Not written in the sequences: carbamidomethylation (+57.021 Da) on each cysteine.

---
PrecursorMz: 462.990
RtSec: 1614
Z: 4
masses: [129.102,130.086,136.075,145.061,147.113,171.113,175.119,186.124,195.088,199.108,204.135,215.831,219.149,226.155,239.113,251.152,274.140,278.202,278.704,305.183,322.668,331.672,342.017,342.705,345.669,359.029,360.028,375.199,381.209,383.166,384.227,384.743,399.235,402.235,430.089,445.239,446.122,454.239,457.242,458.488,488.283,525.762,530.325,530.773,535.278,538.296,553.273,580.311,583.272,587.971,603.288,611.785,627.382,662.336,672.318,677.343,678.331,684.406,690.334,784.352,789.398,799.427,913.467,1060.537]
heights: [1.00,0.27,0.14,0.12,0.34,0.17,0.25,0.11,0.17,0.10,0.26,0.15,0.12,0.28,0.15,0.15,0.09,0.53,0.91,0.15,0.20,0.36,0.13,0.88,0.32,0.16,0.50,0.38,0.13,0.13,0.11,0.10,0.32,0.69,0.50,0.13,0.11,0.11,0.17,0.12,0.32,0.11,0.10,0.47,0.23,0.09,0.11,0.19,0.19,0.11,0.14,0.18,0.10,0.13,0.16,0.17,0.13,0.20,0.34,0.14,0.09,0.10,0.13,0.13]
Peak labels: y1-H2O at 129.102, y7^2 at 342.705, y4 at 402.235, y10^2 at 530.773, b7 at 690.334, y1 at 147.113, b7^2 at 345.669, internal PK at 226.155, y1-NH3 at 130.086, y2 at 204.135, y15^3 at 535.278, y7 at 684.406, b11^2 at 583.272, y11^2 at 580.311, b12^2 at 611.785, internal LG at 171.113, internal GH at 195.088, y13^2 at 677.343, y9^2 at 457.242, b7-H2O at 672.318, internal TH at 239.113, y3 at 305.183, internal HL at 251.152, b4 at 383.166, y9 at 913.467, y10 at 1060.537, a7 at 662.336, b2 at 145.061, p-H2O^4 at 458.488, b6 at 553.273, y4-H2O at 384.227, b10^2 at 525.762, y17^3 at 587.971, y2-H2O at 186.124, y5 at 530.325, y8 at 799.427, y6 at 627.382, internal PT at 199.108, b8 at 789.398
Peptide candidates:
1) SGTHLGHVFNDGPKPTGK, probability 99%
Molecular formula: C81H125N25O25; Intensity explained: 59%; Bond coverage: 17 of 17; Organism: Ectocarpus siliculosus; Precursor neutral mass: 1847.931 Da

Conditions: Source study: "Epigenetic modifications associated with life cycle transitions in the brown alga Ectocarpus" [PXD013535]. In terms of species, the sample is from Ectocarpus siliculosus. Proteins were subjected to digestion with trypsin. Instrument: Q Exactive HF-X; fragmentation: HCD.